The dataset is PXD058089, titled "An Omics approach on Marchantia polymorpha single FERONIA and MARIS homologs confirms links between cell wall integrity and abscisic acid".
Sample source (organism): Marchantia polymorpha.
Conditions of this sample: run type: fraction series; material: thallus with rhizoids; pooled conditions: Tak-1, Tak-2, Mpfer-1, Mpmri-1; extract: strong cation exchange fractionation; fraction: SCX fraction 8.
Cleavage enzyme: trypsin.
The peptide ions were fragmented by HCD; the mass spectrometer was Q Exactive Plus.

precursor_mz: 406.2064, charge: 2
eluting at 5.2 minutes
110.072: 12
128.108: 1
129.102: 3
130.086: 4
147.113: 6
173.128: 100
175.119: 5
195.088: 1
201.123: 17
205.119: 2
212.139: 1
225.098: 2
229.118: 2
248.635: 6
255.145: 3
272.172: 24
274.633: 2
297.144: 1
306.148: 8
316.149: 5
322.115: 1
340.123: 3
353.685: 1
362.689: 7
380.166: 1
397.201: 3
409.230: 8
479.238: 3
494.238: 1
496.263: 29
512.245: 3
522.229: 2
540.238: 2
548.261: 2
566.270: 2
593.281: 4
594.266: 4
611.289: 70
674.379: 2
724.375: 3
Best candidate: SLDSHPR, probability 99%
Modified residues: none
Chemical formula: C33H54N12O12
Monoisotopic mass: 810.3984 Da
Mass error: -0.2 ppm
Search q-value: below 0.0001
Protein match: MI domain-containing protein (AXG93_960s1220, A0A176VG49)
Protein's organism: Marchantia polymorpha
Matched peaks:
- 175.119: y(1) +R
- 272.172: y(2) +P
- 409.230: y(3) +H
- 496.263: y(4) +S
- 248.635: y(4) 2+
- 611.289: y(5) +D
- 306.148: y(5) 2+
- 724.375: y(6) +L
- 362.689: y(6) 2+
- 201.123: b(2) +SL
- 316.149: b(3) +D
- 540.238: b(5) +SH
- 255.145: y(2)-NH3
- 479.238: y(4)-NH3
- 593.281: y(5)-H2O
- 594.266: y(5)-NH3
- 297.144: y(5)-H2O 2+
- 353.685: y(6)-H2O 2+
- 522.229: b(5)-H2O
- 173.128: a(2)
- 512.245: a(5)
- 397.201: prec-H2O 2+
- 225.098: internal-SH
- 229.118: internal-LD
- 322.115: internal-DSH-H2O
- 340.123: internal-DSH
- 110.072: imm H